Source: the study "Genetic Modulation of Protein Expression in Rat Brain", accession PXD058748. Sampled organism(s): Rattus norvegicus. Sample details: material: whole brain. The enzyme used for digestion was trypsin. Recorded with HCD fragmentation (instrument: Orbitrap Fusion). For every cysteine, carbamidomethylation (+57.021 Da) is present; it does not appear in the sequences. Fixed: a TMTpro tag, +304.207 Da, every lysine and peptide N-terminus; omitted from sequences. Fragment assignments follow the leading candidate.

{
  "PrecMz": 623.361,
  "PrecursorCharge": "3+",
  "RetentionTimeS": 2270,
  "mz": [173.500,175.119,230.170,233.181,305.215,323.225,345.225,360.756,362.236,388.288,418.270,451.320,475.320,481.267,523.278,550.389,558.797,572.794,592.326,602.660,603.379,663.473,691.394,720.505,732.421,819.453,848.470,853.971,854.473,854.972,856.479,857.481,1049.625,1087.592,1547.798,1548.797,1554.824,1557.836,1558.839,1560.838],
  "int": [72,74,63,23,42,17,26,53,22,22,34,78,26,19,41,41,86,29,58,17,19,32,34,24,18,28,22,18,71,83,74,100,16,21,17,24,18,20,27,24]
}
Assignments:
175.119	y1 +R
720.505	y3 +IK
360.756	y3++
418.270	y4++ +D
1049.625	y6 +VD
362.236	b1 +G
592.326	b3 +TE
691.394	b4 +V
819.453	b5 +Q
305.215	intact tag
Interpretation: GTEVQVDDIKR
Est. probability: 99%
Modified residues: only the fixed ones
Calculated mass: 1867.0660 Da
From protein: RuvB-like helicase (Ruvbl2, A0A8I6AAZ0)
Residues: 415-425
Order not shown by the fragments: T2-E3, V6-D7, I9-K10